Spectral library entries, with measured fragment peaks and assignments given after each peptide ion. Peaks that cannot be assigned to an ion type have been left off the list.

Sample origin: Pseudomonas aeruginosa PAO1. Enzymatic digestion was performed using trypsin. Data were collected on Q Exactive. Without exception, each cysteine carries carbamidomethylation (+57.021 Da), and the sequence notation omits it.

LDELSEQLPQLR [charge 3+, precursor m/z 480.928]
m=158.091 i=0.03 [y(1)-NH3]
m=175.118 i=0.23 [y(1)]
m=201.123 i=0.09 [a(2)]
m=217.081 i=0.05 [internal-SE]
m=226.118 i=0.08 [internal-PQ]
m=229.118 i=0.13 [b(2)]
m=245.076 i=0.09 [internal-DE]
m=257.160 i=0.13 [y(4)++]
m=288.203 i=0.04 [y(2)]
m=358.160 i=0.19 [b(3)]
m=416.262 i=0.11 [y(3)]
m=471.245 i=0.04 [b(4)]
m=496.288 i=0.05 [y(4)-NH3]
m=513.313 i=1.00 [y(4)]
m=626.395 i=0.06 [y(5)]
m=754.451 i=0.04 [y(6)]
Reliability: 0.99